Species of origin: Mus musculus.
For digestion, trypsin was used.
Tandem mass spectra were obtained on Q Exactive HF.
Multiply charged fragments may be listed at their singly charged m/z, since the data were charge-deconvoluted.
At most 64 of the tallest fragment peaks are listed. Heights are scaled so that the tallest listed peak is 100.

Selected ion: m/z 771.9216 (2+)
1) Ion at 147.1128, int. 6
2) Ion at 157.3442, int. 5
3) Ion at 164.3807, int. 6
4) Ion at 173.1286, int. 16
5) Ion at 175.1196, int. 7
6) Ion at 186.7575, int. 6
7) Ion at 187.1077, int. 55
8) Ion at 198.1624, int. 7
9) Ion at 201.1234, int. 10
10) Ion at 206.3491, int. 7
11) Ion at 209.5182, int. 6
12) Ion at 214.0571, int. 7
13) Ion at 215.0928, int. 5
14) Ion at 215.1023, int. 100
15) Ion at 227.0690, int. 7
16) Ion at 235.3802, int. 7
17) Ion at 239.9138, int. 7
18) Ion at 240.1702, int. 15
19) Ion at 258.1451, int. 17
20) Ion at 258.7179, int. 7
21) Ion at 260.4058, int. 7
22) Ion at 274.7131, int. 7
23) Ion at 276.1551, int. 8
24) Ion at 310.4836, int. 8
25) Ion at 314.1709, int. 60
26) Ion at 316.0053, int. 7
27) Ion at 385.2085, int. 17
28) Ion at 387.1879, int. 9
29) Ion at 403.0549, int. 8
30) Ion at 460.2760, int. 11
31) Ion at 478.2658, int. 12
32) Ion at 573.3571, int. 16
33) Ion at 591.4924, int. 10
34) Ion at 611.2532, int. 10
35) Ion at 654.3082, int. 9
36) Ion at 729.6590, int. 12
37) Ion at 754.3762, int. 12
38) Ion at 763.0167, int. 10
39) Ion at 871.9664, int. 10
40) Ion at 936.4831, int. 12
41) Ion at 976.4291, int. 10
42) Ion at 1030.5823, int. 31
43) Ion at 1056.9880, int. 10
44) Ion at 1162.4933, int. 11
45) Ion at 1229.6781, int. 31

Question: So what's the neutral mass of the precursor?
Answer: That works out to 1541.829 Da: (m/z − 1.00728) × 2.

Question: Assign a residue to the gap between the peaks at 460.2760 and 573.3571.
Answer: Spacing 113.0811 -> leucine or isoleucine (L/I), residue mass 113.0841.

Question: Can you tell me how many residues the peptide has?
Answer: A total of 14 residues.

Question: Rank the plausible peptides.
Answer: DVVAQQESILALEK (confidence 99%)

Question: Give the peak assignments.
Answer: 147.1128 [y1]; 173.1286 [int. SI-CO]; 187.1077 [a2]; 201.1234 [int. SI]; 215.1023 [b2]; 258.1451 [y2-H2O]; 276.1551 [y2]; 314.1709 [b3]; 385.2085 [b4]; 460.2760 [y4]; 573.3571 [y5]; 1030.5823 [y9]; 1229.6781 [y11]